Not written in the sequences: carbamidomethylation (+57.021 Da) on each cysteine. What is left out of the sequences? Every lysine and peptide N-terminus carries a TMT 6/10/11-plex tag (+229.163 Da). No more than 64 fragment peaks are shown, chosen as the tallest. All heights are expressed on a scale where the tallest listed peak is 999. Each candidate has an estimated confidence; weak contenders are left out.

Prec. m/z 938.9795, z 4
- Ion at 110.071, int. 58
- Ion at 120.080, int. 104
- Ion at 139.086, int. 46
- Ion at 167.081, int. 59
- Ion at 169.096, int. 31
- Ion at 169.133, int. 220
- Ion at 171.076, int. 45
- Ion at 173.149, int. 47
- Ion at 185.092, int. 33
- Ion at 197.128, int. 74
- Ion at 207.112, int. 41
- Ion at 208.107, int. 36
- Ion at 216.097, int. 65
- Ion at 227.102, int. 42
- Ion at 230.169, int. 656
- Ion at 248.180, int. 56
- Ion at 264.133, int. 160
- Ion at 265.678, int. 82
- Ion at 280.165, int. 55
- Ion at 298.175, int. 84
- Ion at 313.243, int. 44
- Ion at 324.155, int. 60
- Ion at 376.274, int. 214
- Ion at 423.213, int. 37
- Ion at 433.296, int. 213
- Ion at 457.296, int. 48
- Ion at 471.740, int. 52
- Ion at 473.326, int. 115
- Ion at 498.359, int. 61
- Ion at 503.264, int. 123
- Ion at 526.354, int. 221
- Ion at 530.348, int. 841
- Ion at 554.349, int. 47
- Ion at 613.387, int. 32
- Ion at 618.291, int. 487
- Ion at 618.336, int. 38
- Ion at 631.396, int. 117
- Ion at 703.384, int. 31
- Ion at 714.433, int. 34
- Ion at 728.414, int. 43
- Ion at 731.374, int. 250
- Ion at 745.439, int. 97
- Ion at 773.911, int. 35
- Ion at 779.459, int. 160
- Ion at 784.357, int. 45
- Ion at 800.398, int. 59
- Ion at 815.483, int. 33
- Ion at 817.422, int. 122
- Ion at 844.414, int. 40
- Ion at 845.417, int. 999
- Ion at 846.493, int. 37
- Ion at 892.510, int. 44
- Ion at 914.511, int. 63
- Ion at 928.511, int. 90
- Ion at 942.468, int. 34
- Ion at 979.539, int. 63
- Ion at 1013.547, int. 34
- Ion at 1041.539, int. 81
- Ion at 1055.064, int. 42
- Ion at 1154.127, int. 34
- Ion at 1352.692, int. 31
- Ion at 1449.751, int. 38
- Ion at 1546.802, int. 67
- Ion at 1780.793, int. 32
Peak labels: y1 +K at 376.274; y2 +G at 433.296; y3 +P at 530.348; y3 2+ at 265.678; y4 +T at 631.396; y5 +N at 745.439; y6 +F at 892.510; y7 +S at 979.539; y10 +PEF at 1352.692; y11 +P at 1449.751; y12 +P at 1546.802; y12 2+ at 773.911; b3 +GTD at 503.264; b4 +D at 618.291; b5 +L at 731.374; b6 +N at 845.417; b7 +P at 942.468; b8 +V at 1041.539; b14 2+ at 928.511; y4-H2O at 613.387; y5-NH3 at 728.414; b17-H3PO4 2+ at 1055.064; a5 at 703.384; a6 at 817.422; a8 at 1013.547; internal PS-H2O at 167.081; internal PA at 169.096; internal PV-CO at 169.133; internal PS at 185.092; internal PV at 197.128; internal NT at 216.097; internal PE at 227.102; internal PVT-H2O at 280.165; internal PVT at 298.175; internal PPE at 324.155; internal PAK at 526.354; F immonium at 120.080; intact tag at 230.169
Proposed peptide: GTDDLNPVTSTPAKPSS[Phospho]PPPEFSFNTPGK
ID confidence: toss-up
Runners-up: GTDDLNPVTSTPAKPS[Phospho]SPPPEFSFNTPGK [long shot]; GTDDLNPVTST[Phospho]PAKPSSPPPEFSFNTPGK [long shot]; GTDDLNPVTS[Phospho]TPAKPSSPPPEFSFNTPGK [long shot]
Measured neutral mass: 3751.889 Da

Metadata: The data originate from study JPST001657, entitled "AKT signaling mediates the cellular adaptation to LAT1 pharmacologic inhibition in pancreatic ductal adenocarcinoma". Sample source (organism): Homo sapiens. Protein digestion was performed with trypsin. MS used: Q Exactive.